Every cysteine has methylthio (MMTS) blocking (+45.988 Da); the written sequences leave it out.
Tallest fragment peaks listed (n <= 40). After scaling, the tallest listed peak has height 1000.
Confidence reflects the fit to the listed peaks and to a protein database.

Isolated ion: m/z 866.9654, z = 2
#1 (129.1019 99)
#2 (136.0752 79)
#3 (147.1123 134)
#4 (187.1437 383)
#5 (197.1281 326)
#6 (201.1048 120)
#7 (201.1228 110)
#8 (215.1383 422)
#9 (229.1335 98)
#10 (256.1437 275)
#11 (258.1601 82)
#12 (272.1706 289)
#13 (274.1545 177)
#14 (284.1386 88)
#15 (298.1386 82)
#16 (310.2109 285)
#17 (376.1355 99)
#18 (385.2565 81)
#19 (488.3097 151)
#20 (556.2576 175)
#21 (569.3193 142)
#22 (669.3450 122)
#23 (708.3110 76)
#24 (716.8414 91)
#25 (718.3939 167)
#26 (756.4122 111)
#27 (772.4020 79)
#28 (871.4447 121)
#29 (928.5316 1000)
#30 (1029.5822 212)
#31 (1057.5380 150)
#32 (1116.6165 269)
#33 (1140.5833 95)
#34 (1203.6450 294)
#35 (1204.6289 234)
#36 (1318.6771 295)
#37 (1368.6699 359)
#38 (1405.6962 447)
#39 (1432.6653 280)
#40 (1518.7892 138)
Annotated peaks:
129.1019  y1-H2O
147.1123  y1
187.1437  a2
197.1281  b2-H2O
201.1228  int(LS)
215.1383  b2
310.2109  b3-H2O
488.3097  y4
556.2576  int(PLTED)
669.3450  int(PLTEDL)
718.3939  y6
928.5316  y8
1029.5822  y9
1116.6165  y10
1203.6450  y11
1318.6771  y12
1405.6962  y13
1518.7892  y14
Leading candidate: LTLSDSSTPLTEDLIK
Posterior probability: 99%
Mods: none; Calculated monoisotopic mass: 1731.9142 Da; Intensity explained: 61%; Cleavages seen: 10 of 15; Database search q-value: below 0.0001; Observed mass: 1731.916 Da

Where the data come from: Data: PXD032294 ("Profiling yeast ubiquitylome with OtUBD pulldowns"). Source organism: Saccharomyces cerevisiae. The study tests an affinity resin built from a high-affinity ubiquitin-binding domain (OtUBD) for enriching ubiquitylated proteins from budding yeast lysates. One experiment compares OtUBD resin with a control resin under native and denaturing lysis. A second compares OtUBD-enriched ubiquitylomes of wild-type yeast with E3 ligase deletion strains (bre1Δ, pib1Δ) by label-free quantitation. Sample conditions: material: whole cell lysate, affinity pulldown eluate; medium: YPD; time: mid-exponential phase. Protein cleavage by trypsin. MS instrument: Q Exactive.